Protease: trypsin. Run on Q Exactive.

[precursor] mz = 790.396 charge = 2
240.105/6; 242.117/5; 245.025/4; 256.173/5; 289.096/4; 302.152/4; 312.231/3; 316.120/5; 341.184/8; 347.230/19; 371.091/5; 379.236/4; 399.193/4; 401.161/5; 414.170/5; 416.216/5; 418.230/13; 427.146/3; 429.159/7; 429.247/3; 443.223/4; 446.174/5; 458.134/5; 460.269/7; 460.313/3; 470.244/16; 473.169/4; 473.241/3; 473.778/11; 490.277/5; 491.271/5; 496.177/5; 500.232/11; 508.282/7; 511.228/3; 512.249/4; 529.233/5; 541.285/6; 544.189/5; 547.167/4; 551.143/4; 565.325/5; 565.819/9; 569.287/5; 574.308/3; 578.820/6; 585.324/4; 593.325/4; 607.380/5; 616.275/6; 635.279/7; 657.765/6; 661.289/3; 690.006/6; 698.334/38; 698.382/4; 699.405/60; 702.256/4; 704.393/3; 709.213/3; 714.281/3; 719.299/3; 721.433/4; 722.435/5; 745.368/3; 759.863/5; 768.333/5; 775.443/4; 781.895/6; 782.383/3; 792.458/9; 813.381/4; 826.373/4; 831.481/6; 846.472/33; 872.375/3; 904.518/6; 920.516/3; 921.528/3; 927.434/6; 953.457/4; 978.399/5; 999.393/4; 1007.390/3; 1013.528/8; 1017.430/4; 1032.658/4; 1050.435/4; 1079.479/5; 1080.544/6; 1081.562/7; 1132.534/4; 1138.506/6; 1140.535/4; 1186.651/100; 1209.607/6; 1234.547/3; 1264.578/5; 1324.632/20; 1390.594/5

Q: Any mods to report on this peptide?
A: Yes, it is modified: deamidation on N4 and carbamidomethylation on C6.

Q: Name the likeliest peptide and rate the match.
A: AIAN[+0.9840]EC[+57.0215]QANFISIK (prob. 0.99)

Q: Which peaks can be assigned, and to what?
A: 698.33 y12 2+, 1324.63 y11, 347.23 y3, 500.23 b5, 792.46 y7, 781.90 prec-NH3 2+, 1209.61 y10, 1080.54 y9, 607.38 y5, 775.44 y7-NH3, 721.43 y6, 460.31 y4, 920.52 y8, 704.39 y6-NH3

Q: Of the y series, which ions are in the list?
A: y3, y4, y5, y6, y7, y8, y9, y10, y11 and y12.

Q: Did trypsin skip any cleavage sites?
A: The peptide contains none.

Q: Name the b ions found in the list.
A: b5.